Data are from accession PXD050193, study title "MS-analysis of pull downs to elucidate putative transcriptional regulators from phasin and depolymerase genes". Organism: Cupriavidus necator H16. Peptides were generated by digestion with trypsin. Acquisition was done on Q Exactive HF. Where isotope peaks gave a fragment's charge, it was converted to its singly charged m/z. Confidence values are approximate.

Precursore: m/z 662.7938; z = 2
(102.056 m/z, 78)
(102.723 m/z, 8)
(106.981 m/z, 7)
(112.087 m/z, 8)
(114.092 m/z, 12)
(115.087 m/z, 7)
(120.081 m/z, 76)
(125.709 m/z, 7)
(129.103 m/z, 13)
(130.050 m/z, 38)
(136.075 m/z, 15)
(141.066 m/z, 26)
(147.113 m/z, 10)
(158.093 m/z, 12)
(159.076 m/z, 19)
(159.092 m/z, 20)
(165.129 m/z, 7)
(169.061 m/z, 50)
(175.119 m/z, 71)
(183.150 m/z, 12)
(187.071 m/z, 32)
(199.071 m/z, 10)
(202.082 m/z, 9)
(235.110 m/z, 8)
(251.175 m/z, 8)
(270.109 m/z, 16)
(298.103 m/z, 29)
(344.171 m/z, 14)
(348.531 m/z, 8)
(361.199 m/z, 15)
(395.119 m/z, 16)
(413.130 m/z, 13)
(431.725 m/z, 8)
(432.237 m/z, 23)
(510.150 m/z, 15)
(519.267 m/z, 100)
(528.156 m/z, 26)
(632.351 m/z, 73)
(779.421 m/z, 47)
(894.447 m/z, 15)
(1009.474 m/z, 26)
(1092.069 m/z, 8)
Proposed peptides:
1) EGEDDFLSAWR - 99%
Mods: none; Formula: C58H81N15O21; Mass error: -0.1 ppm; Intensity explained: 73%; Backbone bonds with an ion: 9 of 10; Source protein: Chaperone protein HtpG (htpG, Q0K8D7); Protein positions: 183-193; Species: Cupriavidus necator; Order taken from the database: E1-G2
Peak assignments:
175.119 → y1 +R
361.199 → y2 +W
432.237 → y3 +A
519.267 → y4 +S
632.351 → y5 +L
779.421 → y6 +F
894.447 → y7 +D
1009.474 → y8 +D
187.071 → b2 +EG
158.093 → y1-NH3
344.171 → y2-NH3
169.061 → b2-H2O
298.103 → b3-H2O
413.130 → b4-H2O
528.156 → b5-H2O
102.056 → a1
159.076 → a2
112.087 → imm R-NH3
120.081 → imm F
159.092 → imm W